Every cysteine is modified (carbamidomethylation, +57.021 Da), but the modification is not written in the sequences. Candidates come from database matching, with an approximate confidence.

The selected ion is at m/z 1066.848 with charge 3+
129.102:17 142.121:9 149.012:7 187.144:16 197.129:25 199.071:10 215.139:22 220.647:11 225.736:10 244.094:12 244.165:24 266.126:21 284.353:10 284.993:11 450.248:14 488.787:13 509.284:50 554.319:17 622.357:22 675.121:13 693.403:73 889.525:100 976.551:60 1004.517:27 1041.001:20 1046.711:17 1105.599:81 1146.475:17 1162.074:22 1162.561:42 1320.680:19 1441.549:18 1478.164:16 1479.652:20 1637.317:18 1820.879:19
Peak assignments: 129.102 -> y1-H2O+ | 187.144 -> internal-LT-CO | 197.129 -> internal-PV | 215.139 -> internal-LT | 244.094 -> internal-DQ | 244.165 -> y2+ | 266.126 -> internal-HQ | 450.248 -> internal-AIHQ | 488.787 -> y9++ | 509.284 -> y4+ | 622.357 -> y5+ | 693.403 -> y6+ | 889.525 -> y8+ | 976.551 -> y9+ | 1004.517 -> b9+ | 1105.599 -> y10+ | 1478.164 -> b27++
Call: KLTESMTNVLEGDSMDQDVESPVAIHQPK (prob. 90%)
Modifications: none
Molecular formula: C134H220N36O50S2
Calculated monoisotopic mass: 3197.5220 Da
Intensity explained: 66%
Protein: G protein-activated inward rectifier potassium channel 2 (KCNJ6, P48051)
Location: 3-31
Organism: Homo sapiens
Observed mass: 3197.522 Da
Residues the ladder does not order: K1-V9, L10-V19, P22-V23, H26-Q27, P28-K29

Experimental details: The sample material stems from Homo sapiens. The experiment used HCD for fragmentation.